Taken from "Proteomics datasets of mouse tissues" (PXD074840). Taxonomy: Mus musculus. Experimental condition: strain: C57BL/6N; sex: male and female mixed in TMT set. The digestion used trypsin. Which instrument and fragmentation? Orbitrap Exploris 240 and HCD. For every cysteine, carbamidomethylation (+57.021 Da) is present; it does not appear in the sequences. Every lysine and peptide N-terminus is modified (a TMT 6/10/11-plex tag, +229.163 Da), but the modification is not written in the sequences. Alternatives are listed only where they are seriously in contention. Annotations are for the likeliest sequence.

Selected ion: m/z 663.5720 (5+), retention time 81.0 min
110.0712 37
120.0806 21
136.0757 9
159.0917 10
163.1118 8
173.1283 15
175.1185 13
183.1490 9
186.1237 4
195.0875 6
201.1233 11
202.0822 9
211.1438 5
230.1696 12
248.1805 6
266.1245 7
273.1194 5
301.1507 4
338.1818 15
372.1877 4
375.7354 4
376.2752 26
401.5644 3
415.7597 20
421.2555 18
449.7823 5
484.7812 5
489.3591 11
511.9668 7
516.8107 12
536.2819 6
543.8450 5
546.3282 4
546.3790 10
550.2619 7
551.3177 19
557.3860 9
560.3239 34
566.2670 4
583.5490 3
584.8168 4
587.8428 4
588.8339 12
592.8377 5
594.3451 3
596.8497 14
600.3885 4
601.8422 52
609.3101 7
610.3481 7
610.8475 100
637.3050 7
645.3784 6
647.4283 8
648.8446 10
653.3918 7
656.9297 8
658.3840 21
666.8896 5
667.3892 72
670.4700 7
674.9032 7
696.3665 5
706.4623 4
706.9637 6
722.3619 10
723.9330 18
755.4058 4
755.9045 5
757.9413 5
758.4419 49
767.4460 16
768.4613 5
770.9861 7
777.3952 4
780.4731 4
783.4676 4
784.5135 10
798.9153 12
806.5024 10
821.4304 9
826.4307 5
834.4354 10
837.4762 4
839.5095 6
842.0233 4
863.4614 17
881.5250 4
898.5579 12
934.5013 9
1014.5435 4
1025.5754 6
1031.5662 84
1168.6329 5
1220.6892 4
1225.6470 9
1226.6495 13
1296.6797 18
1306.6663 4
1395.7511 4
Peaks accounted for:
ion	m/z
y1	175.12
y3	421.26
y4	536.28
y5	722.36
y6	821.43
y8	1031.57
y9	1168.63
y9^2+	584.82
y10	1225.65
y11	1296.68
y11^2+	648.84
y12	1395.75
y13^2+	755.41
y14^2+	798.92
y15^2+	834.44
b3^2+	415.76
b5^2+	516.81
b6^2+	560.32
b7	1220.69
b7^2+	610.85
b8^2+	667.39
b9^2+	723.93
b10^2+	767.45
y8-17	1014.54
b6-18^2+	551.32
b7-18^2+	601.84
b8-18^2+	658.38
b10-18^2+	758.44
internal-IS-28	173.13
internal-PL-28	183.15
internal-GH	195.09
internal-IS	201.12
internal-SN	202.08
internal-PL	211.14
internal-AGH	266.12
internal-ASN	273.12
internal-SNV	301.15
internal-ASNV	372.19
imm. H	110.07
imm. F	120.08
imm. W	159.09
intact tag	230.17
y13^2+ iso1	755.90
y10 iso1	1226.65
Assignment: KQDTTSTIISIASNVAGHPLVWDFVR (99%)
Mods: only the fixed ones
Formula: C144[13C]8H243N37[15N]2O43
Mass error: +0.0 ppm
Backbone bonds with an ion: 20 of 25
Protein: Aminopeptidase N (Anpep, P97449)
Taxon: Mus musculus
Observed mass: 3312.824 Da
Residues the ladder does not order: K1-D3, P19-L20, F24-V25